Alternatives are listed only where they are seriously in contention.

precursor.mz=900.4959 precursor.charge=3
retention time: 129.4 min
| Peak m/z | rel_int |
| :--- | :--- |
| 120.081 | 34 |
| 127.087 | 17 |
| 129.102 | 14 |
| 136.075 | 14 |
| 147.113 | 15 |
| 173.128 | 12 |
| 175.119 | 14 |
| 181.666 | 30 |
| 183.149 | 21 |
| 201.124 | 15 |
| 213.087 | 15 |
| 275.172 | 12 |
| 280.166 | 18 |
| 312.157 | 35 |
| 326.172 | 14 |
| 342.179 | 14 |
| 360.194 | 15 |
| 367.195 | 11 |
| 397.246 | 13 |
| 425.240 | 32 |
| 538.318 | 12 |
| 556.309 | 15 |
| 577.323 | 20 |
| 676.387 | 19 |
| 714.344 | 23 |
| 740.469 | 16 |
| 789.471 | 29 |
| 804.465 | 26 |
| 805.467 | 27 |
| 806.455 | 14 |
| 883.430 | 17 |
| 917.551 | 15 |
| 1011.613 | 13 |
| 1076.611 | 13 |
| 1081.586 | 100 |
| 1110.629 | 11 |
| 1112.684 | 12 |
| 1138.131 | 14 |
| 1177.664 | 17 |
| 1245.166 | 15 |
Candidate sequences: unidentified
Precursor neutral mass: 2698.466 Da

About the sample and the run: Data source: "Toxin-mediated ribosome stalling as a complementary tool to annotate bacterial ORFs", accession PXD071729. The origin of the sample is Mycobacterium tuberculosis H37Rv. The digest was prepared with trypsin. MS instrument: Orbitrap Eclipse.